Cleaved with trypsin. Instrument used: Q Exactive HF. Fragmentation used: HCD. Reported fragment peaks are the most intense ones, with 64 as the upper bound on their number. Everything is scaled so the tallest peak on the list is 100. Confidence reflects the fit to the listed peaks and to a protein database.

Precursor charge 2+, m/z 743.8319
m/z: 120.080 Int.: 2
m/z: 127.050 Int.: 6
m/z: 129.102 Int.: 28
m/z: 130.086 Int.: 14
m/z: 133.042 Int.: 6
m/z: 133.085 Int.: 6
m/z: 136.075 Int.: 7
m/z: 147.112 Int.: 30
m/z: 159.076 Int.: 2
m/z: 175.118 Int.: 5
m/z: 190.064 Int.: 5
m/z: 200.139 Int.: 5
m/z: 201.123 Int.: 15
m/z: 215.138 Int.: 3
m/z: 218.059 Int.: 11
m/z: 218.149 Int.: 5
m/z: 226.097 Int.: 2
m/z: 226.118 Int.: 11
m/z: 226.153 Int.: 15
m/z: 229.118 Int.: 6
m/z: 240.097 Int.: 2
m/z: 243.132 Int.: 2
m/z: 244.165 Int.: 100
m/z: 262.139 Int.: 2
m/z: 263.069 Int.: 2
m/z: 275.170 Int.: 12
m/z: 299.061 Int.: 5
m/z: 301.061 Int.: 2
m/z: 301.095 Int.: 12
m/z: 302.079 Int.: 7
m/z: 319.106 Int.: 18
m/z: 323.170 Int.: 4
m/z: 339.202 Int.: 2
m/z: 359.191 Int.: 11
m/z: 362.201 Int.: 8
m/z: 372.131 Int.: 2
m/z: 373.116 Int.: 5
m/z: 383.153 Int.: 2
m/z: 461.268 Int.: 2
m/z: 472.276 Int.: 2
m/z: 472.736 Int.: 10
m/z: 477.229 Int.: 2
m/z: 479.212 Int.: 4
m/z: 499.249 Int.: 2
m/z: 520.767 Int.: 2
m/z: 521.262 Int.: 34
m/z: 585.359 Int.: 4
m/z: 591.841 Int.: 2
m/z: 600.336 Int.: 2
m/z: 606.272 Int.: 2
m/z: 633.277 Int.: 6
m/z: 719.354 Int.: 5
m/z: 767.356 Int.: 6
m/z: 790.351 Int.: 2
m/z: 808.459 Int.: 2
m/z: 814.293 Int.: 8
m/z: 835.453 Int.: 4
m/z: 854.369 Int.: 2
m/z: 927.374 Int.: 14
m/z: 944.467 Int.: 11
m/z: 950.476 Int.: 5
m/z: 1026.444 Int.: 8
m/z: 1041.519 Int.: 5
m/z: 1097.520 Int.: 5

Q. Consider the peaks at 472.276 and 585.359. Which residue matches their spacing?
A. Observed 113.083, residue mass 113.084, matched to leucine or isoleucine (L/I).

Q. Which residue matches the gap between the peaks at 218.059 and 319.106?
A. Gap of 101.047 observed, consistent with residue mass 101.048 for threonine (T).

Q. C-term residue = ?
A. Lysine (K).

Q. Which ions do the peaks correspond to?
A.
mz,ion
147.112,y1 +K
244.165,y2 +P
359.191,y3 +D
472.276,y4 +I
585.359,y5 +L
835.453,y7 +SY
950.476,y8 +D
1097.520,y9 +M[+15.9949]
218.059,b2 +C[+57.0215]G
319.106,b3 +T
129.102,y1-H2O
130.086,y1-NH3
226.153,y2-H2O
301.095,b3-H2O
372.131,b4-H2O
133.042,a1
190.064,a2
159.076,int(GT)
201.123,int(ID-CO)
229.118,int(ID)
263.069,int(M[+15.9949]D)
479.212,int(DSYL)
136.075,Y immonium

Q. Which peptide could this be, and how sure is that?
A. C[+57.0215]GTAM[+15.9949]DSYLIDPK
Assignment confidence: secure
Runners-up: none close

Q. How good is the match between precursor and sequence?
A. The mass error is +0.9 ppm, as the calculated m/z is 743.8313.